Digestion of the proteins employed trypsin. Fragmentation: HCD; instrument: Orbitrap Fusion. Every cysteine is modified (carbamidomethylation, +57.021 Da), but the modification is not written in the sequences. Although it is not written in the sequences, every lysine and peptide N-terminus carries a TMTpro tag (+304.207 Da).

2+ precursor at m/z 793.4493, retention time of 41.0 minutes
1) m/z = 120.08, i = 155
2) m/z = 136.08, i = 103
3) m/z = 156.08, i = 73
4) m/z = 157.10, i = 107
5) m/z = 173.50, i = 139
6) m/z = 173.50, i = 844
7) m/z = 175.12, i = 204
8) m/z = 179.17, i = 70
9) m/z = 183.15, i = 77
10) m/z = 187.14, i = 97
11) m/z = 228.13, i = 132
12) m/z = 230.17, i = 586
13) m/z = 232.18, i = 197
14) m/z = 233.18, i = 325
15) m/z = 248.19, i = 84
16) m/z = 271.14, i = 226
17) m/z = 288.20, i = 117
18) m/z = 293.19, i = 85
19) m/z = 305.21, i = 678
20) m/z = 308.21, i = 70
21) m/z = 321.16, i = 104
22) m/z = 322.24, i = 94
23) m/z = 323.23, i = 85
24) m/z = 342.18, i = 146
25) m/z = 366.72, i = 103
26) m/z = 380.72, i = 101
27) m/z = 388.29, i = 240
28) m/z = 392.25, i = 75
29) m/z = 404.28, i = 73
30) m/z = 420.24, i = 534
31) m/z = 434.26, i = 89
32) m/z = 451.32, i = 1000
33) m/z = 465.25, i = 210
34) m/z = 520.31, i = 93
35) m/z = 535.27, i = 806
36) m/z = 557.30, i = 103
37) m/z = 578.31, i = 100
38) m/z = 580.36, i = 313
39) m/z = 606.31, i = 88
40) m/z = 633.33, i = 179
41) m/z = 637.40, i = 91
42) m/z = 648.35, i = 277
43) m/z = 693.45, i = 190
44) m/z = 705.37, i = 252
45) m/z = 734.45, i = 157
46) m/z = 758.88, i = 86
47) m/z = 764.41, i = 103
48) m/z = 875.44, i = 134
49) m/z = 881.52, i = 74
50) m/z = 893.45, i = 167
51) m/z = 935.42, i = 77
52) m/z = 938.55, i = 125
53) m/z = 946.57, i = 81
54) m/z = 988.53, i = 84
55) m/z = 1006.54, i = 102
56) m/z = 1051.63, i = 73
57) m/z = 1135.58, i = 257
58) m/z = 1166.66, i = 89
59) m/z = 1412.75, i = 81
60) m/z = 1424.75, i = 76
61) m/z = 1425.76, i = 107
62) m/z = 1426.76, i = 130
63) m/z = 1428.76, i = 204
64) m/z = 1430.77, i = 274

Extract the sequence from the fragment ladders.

Given a precursor m/z of 793.4493 and a charge of 2+, the neutral mass equals 1584.884 Da.

y-ion series, C-terminus onward, starting at 19.018 (water plus a proton):
y1 451.32: +432.30 = K(+304.21)
y2 580.36: +129.04 = E
y3 693.45: +113.09 = L/I
y5 881.52: +188.07 = a gap that may be G + M, or S + T (this step gives no order)
y6 938.55: +57.03 = G
y7 1051.63: +113.08 = L/I
y8 1166.66: +115.03 = D
Going from the last y ion to the whole peptide (MH+): 419.23 = D with the terminal +304.21

b ladder as read from the N-terminus, with a proton (1.007) as the base:
b1 420.24: +419.23 = D with the terminal +304.21
b2 535.27: +115.03 = D
b3 648.35: +113.08 = L/I
b4 705.37: +57.02 = G
b6 893.45: +188.08 = a gap that may be G + M, or S + T (this step gives no order)
b7 1006.54: +113.09 = L/I
b8 1135.58: +129.04 = E
MH+ less water exceeds the last b ion by 432.30, corresponding to K(+304.21)

Result: DDLG{188.08}LEK, incomplete where a mass is shown. Each L may be isoleucine.

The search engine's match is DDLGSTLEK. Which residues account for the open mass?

ST weighs 188.080, for the gap of 188.08.
Its calculated mass is 1584.886 Da, and the precursor gives 1584.884.

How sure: firm
Fragment annotation: 451.32 = y1 | 580.36 = y2 | 693.45 = y3 | 881.52 = y5 | 938.55 = y6 | 1051.63 = y7 | 1166.66 = y8 | 420.24 = b1 | 535.27 = b2 | 648.35 = b3 | 705.37 = b4 | 893.45 = b6 | 1006.54 = b7 | 1135.58 = b8 | 875.44 = b6-H2O | 988.53 = b7-H2O | 392.25 = a1 | 305.21 = tag ion